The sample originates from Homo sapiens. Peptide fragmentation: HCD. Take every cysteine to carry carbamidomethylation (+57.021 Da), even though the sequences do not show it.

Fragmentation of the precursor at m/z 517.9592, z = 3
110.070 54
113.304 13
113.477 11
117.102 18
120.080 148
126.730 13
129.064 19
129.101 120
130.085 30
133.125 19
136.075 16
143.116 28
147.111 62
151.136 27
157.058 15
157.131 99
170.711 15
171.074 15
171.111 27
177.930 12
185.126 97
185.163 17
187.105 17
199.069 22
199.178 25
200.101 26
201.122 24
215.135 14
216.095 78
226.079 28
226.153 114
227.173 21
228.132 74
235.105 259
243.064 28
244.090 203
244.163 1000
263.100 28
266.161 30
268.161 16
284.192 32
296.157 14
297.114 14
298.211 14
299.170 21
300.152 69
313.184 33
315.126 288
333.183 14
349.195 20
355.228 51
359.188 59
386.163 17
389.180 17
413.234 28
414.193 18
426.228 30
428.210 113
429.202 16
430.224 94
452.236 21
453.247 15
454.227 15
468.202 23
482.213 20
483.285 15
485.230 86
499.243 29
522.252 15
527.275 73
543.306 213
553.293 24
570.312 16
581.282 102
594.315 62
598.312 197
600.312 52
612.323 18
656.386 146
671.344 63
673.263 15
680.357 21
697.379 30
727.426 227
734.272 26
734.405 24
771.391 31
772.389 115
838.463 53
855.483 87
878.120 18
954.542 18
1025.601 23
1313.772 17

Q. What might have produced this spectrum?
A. NEAIVAVQAIIADPK, 99%

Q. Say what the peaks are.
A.
147.11 → y1
244.16 → y2
359.19 → y3
430.22 → y4
543.31 → y5
656.39 → y6
727.43 → y7
855.48 → y8
954.54 → y9
244.09 → b2
315.13 → b3
428.21 → b4
527.28 → b5
598.31 → b6
697.38 → b7
129.10 → y1-H2O
130.09 → y1-NH3
226.15 → y2-H2O
838.46 → y8-NH3
226.08 → b2-H2O
297.11 → b3-H2O
581.28 → b6-NH3
680.36 → b7-NH3
216.10 → a2
143.12 → int(VA-CO)
157.13 → int(AI-CO)
171.11 → int(VA)
185.13 → int(AI)
199.18 → int(II-CO)
200.10 → int(QA)
227.17 → int(II)
228.13 → int(VQ)
284.19 → int(AIV)
298.21 → int(AII)
299.17 → int(AVQ)
300.15 → int(IAD)
313.18 → int(QAI)
355.23 → int(AIVA)
413.23 → int(EAIV)

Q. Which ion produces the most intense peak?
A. m/z 244.163 is y2: the last 2 residues (PK), charge 1+.